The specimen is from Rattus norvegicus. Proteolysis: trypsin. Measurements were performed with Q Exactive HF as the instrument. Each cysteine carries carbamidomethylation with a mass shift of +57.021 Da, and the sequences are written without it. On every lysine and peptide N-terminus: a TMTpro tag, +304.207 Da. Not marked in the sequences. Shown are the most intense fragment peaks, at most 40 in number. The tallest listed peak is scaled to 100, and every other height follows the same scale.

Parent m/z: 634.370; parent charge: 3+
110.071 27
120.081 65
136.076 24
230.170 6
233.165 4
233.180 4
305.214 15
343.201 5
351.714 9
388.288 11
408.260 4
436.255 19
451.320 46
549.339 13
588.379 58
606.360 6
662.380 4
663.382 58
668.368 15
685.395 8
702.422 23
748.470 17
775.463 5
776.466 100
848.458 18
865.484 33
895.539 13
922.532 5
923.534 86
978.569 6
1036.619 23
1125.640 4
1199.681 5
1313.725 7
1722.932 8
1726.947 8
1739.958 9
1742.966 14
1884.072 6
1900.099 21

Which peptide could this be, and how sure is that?
MIGGLFIYNHK
Assignment confidence: 99%

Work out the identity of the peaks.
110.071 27 H immonium
120.081 65 F immonium
136.076 24 Y immonium
230.170 6 ?
233.165 4 ?
233.180 4 ?
305.214 15 cleaved tag
343.201 5 y3-NH3 2+
351.714 9 y3 2+
388.288 11 ?
408.260 4 a1
436.255 19 b1
451.320 46 y1
549.339 13 b2
588.379 58 y2
606.360 6 b3
662.380 4 ?
663.382 58 b4
668.368 15 y9-NH3 2+
685.395 8 y3-NH3
702.422 23 y3
748.470 17 a5
775.463 5 ?
776.466 100 b5
848.458 18 y4-NH3
865.484 33 y4
895.539 13 a6
922.532 5 ?
923.534 86 b6
978.569 6 y5
1036.619 23 b7
1125.640 4 y6
1199.681 5 b8
1313.725 7 b9
1722.932 8 ?
1726.947 8 ?
1739.958 9 ?
1742.966 14 ?
1884.072 6 ?
1900.099 21 ?

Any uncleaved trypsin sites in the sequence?
The peptide contains none.

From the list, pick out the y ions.
y1, y2, y3, y4, y5 and y6.

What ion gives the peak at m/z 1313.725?
The identity of the m/z 1313.725 peak is b9: the first 9 residues (MIGGLFIYN), charge 1+.